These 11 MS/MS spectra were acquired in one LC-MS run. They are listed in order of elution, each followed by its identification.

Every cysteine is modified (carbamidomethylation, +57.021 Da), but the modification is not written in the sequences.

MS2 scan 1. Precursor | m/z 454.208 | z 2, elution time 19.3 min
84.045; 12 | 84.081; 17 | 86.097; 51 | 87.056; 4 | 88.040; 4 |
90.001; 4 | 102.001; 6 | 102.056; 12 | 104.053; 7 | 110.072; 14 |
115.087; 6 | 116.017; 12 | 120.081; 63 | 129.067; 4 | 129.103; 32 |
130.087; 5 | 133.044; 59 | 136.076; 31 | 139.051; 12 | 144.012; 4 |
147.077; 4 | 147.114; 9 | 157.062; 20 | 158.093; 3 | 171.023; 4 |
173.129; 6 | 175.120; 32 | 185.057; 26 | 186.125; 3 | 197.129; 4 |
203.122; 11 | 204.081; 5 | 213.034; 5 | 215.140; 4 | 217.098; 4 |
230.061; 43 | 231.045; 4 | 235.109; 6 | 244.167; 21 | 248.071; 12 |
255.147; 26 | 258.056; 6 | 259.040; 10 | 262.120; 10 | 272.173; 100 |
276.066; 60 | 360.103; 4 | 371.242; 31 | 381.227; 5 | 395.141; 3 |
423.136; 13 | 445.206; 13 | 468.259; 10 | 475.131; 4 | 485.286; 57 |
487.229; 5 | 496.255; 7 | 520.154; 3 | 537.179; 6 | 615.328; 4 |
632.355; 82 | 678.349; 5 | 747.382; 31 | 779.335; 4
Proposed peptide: CDFNVPR
Reliability: very strong, 99%
Peaks accounted for: {"87.06": "immonium N", "88.04": "immonium D", "120.08": "immonium F", "133.04": "a1", "158.09": "y1-NH3", "175.12": "y1", "197.13": "VP internal", "248.07": "a2", "255.15": "y2-NH3", "258.06": "b2-H2O", "262.12": "FN internal", "272.17": "y2", "276.07": "b2", "371.24": "y3", "395.14": "a3", "423.14": "b3", "445.21": "parent-H2O 2+", "468.26": "y4-NH3", "485.29": "y4", "520.15": "b4-NH3", "537.18": "b4", "615.33": "y5-NH3", "632.36": "y5", "747.38": "y6"}

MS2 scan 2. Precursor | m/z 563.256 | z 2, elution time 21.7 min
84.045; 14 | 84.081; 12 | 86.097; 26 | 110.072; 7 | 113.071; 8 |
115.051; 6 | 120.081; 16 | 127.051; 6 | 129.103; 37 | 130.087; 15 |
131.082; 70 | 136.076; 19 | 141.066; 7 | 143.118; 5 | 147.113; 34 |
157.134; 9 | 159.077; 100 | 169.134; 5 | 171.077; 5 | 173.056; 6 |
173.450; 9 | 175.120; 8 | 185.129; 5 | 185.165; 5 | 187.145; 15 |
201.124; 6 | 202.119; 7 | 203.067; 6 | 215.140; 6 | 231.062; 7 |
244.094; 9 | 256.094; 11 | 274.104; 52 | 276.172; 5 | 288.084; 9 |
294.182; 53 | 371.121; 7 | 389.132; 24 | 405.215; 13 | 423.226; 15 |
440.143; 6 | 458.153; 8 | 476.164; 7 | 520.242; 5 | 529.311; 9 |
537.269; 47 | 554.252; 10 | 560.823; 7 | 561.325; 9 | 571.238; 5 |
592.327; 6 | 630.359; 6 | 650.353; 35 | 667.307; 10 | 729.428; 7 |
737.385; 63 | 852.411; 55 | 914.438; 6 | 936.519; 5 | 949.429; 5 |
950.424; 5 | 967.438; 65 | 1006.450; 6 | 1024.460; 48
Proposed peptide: TGDDSLNEFK
Reliability: very strong, 99%
Peaks accounted for: {"84.05": "immonium E-H2O", "84.08": "immonium K-NH3", "86.10": "immonium L/I", "120.08": "immonium F", "129.10": "y1-H2O", "130.09": "y1-NH3", "131.08": "a2", "141.07": "b2-H2O", "147.11": "y1", "159.08": "b2", "173.06": "GD internal", "201.12": "SL internal", "203.07": "DS internal", "231.06": "DD internal", "244.09": "NE internal", "256.09": "b3-H2O", "274.10": "b3", "276.17": "y2-H2O", "288.08": "GDD internal", "294.18": "y2", "371.12": "b4-H2O", "389.13": "b4", "405.22": "y3-H2O", "423.23": "y3", "458.15": "b5-H2O", "476.16": "b5", "520.24": "y4-NH3", "537.27": "y4", "554.25": "parent-H2O 2+", "571.24": "b6-H2O", "650.35": "y5", "737.39": "y6", "852.41": "y7", "949.43": "y8-H2O", "950.42": "y8-H2O isotope", "967.44": "y8", "1006.45": "y9-H2O", "1024.46": "y9"}

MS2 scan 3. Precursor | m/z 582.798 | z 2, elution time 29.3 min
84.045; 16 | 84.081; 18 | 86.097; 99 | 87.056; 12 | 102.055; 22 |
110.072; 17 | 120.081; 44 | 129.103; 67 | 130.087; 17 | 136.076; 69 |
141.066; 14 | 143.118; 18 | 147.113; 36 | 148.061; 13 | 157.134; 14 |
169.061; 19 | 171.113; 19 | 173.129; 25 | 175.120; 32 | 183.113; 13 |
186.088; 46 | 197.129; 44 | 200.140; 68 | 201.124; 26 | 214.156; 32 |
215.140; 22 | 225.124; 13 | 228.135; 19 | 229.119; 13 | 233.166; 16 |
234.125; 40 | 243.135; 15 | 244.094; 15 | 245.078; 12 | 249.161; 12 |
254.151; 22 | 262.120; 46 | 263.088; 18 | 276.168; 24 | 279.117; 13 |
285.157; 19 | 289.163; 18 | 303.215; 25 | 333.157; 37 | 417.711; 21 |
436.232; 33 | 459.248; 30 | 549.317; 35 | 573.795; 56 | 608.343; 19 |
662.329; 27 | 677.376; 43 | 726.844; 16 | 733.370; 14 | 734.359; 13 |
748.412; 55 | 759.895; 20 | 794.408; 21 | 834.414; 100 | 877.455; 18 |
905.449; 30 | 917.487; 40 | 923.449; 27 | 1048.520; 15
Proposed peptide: QIEDAYNALK
Reliability: strong, 90%
Peaks accounted for: {"84.05": "immonium E-H2O", "84.08": "immonium K-NH3", "86.10": "immonium L/I", "87.06": "immonium N", "102.06": "immonium E", "129.10": "y1-H2O", "130.09": "y1-NH3", "136.08": "immonium Y", "147.11": "y1", "214.16": "a2", "225.12": "b2-NH3", "573.80": "parent-H2O 2+", "608.34": "y5", "794.41": "y7", "905.45": "y8-H2O", "923.45": "y8"}

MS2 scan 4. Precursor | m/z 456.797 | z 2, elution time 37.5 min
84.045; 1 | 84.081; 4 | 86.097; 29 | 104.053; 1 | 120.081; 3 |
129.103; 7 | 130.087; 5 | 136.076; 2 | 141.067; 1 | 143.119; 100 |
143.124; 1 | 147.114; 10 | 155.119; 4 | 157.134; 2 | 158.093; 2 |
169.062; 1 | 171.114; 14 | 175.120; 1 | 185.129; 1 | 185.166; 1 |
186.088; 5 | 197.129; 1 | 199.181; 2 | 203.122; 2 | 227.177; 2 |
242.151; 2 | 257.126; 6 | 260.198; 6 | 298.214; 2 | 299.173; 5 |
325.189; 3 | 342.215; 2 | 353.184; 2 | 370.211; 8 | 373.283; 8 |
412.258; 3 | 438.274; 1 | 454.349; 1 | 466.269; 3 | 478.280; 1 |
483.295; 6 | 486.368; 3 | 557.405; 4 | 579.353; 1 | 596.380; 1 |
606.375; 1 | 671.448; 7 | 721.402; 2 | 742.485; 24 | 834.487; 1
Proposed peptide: GIANAILIK
Reliability: very strong, 99%
Peaks accounted for: {"84.08": "immonium K-NH3", "86.10": "immonium L/I", "129.10": "y1-H2O", "130.09": "y1-NH3", "143.12": "a2", "147.11": "y1", "157.13": "IA-CO internal", "158.09": "AN-CO internal", "171.11": "b2", "185.13": "IA internal", "186.09": "AN internal", "199.18": "IL-CO internal", "227.18": "IL internal", "242.15": "b3", "257.13": "ANA internal", "260.20": "y2", "298.21": "AIL internal", "299.17": "IAN internal", "370.21": "IANA internal", "373.28": "y3", "412.26": "NAIL internal", "486.37": "y4", "557.41": "y5", "671.45": "y6", "742.49": "y7"}

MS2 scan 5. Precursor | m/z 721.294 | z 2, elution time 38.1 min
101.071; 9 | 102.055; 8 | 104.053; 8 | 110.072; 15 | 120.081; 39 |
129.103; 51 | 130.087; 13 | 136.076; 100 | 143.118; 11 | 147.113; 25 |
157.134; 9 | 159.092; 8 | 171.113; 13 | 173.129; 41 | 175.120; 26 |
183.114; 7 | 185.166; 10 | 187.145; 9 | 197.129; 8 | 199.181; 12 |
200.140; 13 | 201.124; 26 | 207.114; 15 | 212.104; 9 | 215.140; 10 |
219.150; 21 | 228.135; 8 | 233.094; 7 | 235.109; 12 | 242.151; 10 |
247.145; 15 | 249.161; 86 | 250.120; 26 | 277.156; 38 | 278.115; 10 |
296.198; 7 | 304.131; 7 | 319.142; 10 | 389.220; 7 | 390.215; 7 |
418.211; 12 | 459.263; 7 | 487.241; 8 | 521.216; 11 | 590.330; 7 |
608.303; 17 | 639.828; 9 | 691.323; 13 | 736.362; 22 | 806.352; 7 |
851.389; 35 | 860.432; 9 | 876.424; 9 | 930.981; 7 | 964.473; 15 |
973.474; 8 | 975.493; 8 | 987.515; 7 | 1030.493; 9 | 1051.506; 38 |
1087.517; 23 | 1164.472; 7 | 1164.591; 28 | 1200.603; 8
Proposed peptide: NYGDWDGIGECR
Reliability: strong, 90%
Peaks accounted for: {"102.06": "immonium E", "136.08": "immonium Y", "159.09": "immonium W", "175.12": "y1", "250.12": "a2", "278.12": "b2", "521.22": "y4", "691.32": "y6", "806.35": "y7", "1164.47": "y10"}
Likely co-fragmented peptide: YILSLDQGTTSSR, 2+, precursor 720.87. Ions: b2 277.16, y6 608.30, y7 736.36, y8 851.39, y9 964.47, y10 1051.51, y11 1164.59

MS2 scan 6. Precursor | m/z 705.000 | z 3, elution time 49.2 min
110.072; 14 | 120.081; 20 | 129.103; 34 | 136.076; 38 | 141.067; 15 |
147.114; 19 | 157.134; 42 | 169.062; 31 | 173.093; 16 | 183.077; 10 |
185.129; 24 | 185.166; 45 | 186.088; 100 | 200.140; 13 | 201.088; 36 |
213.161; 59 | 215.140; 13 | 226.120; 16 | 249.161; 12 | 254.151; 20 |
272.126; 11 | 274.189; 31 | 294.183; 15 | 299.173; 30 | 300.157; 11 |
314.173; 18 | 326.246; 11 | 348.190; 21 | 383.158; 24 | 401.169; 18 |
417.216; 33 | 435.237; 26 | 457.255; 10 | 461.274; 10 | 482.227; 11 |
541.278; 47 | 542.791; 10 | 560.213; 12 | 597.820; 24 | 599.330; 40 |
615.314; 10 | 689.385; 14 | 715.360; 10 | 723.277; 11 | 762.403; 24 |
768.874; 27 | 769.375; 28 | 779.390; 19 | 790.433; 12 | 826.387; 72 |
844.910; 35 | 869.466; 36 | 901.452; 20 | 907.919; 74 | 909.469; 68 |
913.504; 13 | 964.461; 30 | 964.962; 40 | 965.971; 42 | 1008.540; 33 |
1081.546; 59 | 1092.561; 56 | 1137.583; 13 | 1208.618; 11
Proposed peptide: ANLYDGSYHPVDSSELAFK
Reliability: strong, 90%
Peaks accounted for: {"110.07": "immonium H", "120.08": "immonium F", "129.10": "y1-H2O", "136.08": "immonium Y", "147.11": "y1", "169.06": "b2-NH3", "186.09": "b2", "294.18": "y2", "299.17": "b3", "314.17": "ELA internal", "348.19": "y3-NH3", "461.27": "y4-NH3", "615.31": "y11 2+", "768.87": "y14 2+", "769.38": "y14 2+ isotope", "826.39": "y15 2+", "907.92": "y16 2+", "964.46": "y17 2+", "964.96": "y17 2+ isotope", "1092.56": "y10"}
Likely co-fragmented peptide: EAAEVFDSVLSNK, 2+, precursor 704.85. Ions: b2 201.09, b3 272.13, b4 401.17, y7 762.40, y8 909.47, y9 1008.54, y10 1137.58, y11 1208.62

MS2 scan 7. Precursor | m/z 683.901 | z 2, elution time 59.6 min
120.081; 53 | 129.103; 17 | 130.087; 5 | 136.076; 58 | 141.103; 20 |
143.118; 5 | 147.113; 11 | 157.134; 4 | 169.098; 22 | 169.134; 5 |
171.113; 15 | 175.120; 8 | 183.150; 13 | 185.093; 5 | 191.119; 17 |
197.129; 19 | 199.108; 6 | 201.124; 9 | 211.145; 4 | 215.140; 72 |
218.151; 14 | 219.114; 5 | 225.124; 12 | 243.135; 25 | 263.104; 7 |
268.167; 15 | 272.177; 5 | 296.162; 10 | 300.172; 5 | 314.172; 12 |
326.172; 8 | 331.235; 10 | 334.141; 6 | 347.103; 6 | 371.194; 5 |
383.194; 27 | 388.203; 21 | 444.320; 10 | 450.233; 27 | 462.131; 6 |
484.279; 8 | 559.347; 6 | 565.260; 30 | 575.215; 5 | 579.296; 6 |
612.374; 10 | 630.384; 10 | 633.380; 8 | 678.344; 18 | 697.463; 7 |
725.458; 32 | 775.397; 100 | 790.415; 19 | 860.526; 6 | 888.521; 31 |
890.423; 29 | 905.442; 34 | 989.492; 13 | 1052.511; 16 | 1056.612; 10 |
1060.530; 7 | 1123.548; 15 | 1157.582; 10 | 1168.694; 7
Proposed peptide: TPPVAIQLLEASK
Reliability: strong, 90%
Peaks accounted for: {"129.10": "y1-H2O", "130.09": "y1-NH3", "147.11": "y1", "171.11": "a2", "199.11": "b2", "268.17": "a3", "296.16": "b3", "633.38": "y12 2+", "1168.69": "y11"}
Likely co-fragmented peptide: KIAELGIYPAVDPLDSTSR, 3+, precursor 682.37. Ions: y1 175.12, y4 450.23, y5 565.26, b6 612.37, y6 678.34, b7 725.46, y7 775.40, b8 888.52, y8 890.42, y9 989.49, b10 1056.61, y10 1060.53, y11 1157.58

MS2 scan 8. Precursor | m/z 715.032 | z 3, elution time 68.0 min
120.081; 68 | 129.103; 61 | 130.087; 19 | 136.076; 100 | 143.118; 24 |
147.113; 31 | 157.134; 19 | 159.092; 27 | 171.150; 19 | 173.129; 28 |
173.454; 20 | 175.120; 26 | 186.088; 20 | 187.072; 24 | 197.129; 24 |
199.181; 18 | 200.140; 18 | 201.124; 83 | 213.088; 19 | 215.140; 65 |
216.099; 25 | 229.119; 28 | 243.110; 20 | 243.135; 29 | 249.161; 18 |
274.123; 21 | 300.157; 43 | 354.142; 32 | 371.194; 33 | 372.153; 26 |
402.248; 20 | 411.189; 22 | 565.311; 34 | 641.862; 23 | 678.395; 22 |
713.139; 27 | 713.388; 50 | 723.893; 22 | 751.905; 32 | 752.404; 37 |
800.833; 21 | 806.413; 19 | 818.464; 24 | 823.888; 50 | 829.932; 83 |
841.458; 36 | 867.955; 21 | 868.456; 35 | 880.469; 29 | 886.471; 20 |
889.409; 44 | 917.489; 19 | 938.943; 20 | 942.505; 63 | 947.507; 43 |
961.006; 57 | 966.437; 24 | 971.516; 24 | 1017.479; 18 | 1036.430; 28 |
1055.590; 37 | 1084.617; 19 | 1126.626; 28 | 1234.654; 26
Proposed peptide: EGGQIPDLGPDALPHWELAK
Reliability: strong, 90%
Peaks accounted for: {"129.10": "y1-H2O", "130.09": "y1-NH3", "147.11": "y1", "159.09": "immonium W", "187.07": "b2", "200.14": "y2-H2O", "201.12": "y2-NH3", "216.10": "a3", "243.11": "GGQ internal", "300.16": "DAL internal", "354.14": "b4-H2O", "372.15": "b4", "723.89": "y13 2+", "829.93": "y15 2+", "880.47": "y7", "886.47": "y16 2+"}

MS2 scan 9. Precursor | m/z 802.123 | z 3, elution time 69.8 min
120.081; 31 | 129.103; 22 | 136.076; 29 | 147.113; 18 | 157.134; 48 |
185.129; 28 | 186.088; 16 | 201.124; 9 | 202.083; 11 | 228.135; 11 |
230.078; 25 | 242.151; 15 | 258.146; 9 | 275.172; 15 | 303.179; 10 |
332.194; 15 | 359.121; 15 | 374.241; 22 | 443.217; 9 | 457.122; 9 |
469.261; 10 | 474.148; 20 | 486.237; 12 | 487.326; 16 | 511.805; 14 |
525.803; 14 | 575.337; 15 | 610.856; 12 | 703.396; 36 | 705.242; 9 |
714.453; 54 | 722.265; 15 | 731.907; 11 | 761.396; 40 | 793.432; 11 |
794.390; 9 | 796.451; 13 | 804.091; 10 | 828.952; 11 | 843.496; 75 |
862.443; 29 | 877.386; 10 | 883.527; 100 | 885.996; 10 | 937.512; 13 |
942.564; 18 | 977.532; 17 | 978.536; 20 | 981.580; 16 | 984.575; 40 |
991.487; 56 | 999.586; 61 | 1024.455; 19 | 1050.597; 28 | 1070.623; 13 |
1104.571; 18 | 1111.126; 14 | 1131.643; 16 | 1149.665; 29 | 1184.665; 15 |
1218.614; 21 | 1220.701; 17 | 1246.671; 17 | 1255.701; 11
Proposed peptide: AIEEPLRQIVANAGVEGAVIVQK
Reliability: very strong, 99%
Peaks accounted for: {"129.10": "y1-H2O", "147.11": "y1", "157.13": "a2", "185.13": "b2", "186.09": "AN internal", "228.14": "VQ internal", "242.15": "QI internal", "258.15": "y2-NH3", "275.17": "y2", "374.24": "y3", "443.22": "b4", "469.26": "b8 2+", "487.33": "y4", "525.80": "b9 2+", "575.34": "b10 2+", "610.86": "b11 2+", "703.40": "b13 2+", "714.45": "y7", "731.91": "b14 2+", "796.45": "parent-NH3 3+", "843.50": "y8", "937.51": "b8", "942.56": "y9", "981.58": "y19 2+", "999.59": "y10", "1050.60": "b9", "1070.62": "y11", "1149.67": "b10", "1184.67": "y12", "1220.70": "b11", "1255.70": "y13"}
Likely co-fragmented peptide: DNEDFTPIDLINAK, 2+, precursor 802.89. Ions: b2 230.08, y3 332.19, b3 359.12, b4 474.15, b6 722.27, y8 883.53, y9 984.58, y10 1131.64, y11 1246.67

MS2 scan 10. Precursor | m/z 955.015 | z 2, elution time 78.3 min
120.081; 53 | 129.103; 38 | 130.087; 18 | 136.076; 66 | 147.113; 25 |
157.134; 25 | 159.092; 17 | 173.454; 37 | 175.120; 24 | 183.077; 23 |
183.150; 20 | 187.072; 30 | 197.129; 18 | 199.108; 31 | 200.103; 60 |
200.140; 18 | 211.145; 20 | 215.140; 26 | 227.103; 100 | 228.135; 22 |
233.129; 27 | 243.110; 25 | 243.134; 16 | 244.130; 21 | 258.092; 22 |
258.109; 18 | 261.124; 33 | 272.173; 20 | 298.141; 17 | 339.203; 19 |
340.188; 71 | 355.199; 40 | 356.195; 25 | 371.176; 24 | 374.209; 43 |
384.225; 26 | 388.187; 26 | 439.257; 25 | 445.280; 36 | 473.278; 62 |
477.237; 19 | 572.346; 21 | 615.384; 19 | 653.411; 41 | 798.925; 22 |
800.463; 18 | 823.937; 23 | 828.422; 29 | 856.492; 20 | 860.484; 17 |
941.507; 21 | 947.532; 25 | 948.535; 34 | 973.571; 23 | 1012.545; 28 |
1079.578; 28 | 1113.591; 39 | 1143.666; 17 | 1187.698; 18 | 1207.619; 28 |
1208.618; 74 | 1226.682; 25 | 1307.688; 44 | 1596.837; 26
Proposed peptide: AQLPCLLTALAELNEPR
Reliability: very strong, 99%
Peaks accounted for: {"175.12": "y1", "183.08": "b2-NH3", "200.10": "b2", "272.17": "y2", "798.93": "y14 2+", "828.42": "y7", "941.51": "y8", "1012.55": "y9", "1113.59": "y10", "1226.68": "y11", "1596.84": "y14"}

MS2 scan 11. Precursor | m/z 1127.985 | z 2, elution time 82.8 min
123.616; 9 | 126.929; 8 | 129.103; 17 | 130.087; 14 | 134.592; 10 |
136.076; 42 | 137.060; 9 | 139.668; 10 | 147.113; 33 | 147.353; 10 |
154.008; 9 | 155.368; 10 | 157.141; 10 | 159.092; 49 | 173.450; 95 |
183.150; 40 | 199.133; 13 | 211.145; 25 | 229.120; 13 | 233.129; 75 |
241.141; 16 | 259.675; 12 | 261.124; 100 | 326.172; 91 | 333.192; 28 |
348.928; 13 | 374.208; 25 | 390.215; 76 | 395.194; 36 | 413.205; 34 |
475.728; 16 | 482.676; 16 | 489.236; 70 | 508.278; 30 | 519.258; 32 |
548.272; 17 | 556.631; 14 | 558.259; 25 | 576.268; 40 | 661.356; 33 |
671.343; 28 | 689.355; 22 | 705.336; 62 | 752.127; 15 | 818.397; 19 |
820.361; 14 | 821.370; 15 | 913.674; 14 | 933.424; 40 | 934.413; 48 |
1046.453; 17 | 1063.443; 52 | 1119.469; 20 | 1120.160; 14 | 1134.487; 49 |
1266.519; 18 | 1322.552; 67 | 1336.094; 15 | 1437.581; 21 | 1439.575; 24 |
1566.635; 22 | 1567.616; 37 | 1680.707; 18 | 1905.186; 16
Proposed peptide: YPIDSIEDGMAENDWEGWK
Reliability: very strong, 99%
Peaks accounted for: {"129.10": "y1-H2O", "130.09": "y1-NH3", "136.08": "immonium Y", "147.11": "y1", "159.09": "immonium W", "183.15": "PI-CO internal", "211.15": "PI internal", "229.12": "ID internal", "233.13": "a2", "261.12": "b2", "326.17": "PID internal", "333.19": "y2", "374.21": "b3", "390.22": "y3", "413.21": "PIDS internal", "489.24": "b4", "519.26": "y4", "548.27": "a5", "558.26": "b5-H2O", "576.27": "b5", "661.36": "a6", "671.34": "b6-H2O", "689.36": "b6", "705.34": "y5", "818.40": "b7", "820.36": "y6", "933.42": "b8", "934.41": "y7", "1046.45": "y18 2+", "1063.44": "y8", "1119.47": "parent-NH3 2+", "1134.49": "y9", "1322.55": "y11", "1437.58": "y12", "1566.64": "y13"}

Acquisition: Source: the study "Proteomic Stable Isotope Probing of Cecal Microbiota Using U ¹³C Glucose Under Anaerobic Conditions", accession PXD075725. Proteomic stable isotope probing was used to identify active members of mouse cecal microbiota that assimilate carbon from glucose. Cecal microbiota were incubated anaerobically in deoxygenated M9 medium with 100% U-13C glucose, and proteins were analysed by metaproteomics to measure 13C incorporation. Proteins extracted from anaerobic cultures, FASP trypsin digestion (30 kDa filters), desalted; 1 µg peptides on XSelect CSH C18 nanoLC, 90 min gradient, Orbitrap Fusion DDA, HCD MS2 at 30,000 resolution, 5 m/z isolation window. Sample conditions: organism: mouse cecal microbiota; treatment: 100% U-13C glucose labelling; medium: deoxygenated M9 medium with 0.3 g/L sodium thioglycolate; setting: anaerobic incubation. Enzyme used for proteolysis: trypsin. Fragmentation by HCD; spectra measured on Orbitrap Fusion Lumos.